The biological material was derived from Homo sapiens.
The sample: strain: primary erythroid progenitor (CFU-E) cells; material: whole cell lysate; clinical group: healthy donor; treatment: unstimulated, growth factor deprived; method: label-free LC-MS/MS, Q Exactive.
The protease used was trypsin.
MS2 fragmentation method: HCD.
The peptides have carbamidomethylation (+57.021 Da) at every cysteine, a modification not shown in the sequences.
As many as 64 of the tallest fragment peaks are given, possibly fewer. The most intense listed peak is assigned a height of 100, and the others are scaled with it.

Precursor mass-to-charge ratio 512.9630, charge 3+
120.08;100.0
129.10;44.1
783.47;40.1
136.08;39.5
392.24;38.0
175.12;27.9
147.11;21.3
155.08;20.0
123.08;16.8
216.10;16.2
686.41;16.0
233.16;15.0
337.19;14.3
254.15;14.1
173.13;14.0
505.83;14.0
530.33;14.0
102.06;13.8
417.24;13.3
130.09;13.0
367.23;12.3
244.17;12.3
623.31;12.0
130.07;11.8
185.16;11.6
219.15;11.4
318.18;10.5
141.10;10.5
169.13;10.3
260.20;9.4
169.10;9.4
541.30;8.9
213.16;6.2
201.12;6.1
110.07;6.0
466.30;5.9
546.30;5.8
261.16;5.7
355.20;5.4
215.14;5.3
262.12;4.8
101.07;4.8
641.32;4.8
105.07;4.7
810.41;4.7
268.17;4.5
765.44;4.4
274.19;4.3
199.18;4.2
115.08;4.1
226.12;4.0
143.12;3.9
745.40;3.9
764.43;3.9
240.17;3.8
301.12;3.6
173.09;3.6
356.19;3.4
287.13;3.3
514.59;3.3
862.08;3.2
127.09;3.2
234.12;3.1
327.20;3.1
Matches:
1. SQAPGISLPGVLVGNK, probability 99%
Mods: none | Calculated monoisotopic mass: 1535.8671 Da | Error: +0.0 ppm | Share of listed intensity explained: 39% | Cleavages seen: 10 of 15 | From protein: Intraflagellar transport protein 27 homolog (IFT27, Q9BW83) | Position in protein: 109-124 | Protein's organism: Homo sapiens | Precursor neutral mass: 1535.867 Da
Interpreted peaks: 129.10 = y1-H2O | 783.47 = y8 | 392.24 = y8++ | 147.11 = y1 | 216.10 = b2 | 686.41 = y7 | 254.15 = internal PGV | 530.33 = y5 | 417.24 = y4 | 130.09 = y1-NH3 | 367.23 = internal LPGV | 623.31 = b7-H2O | 318.18 = y3 | 466.30 = internal PGVLV | 261.16 = y2 | 355.20 = internal PGIS | 101.07 = imm. Q | 641.32 = b7 | 268.17 = internal PGI | 226.12 = internal APG | 287.13 = b3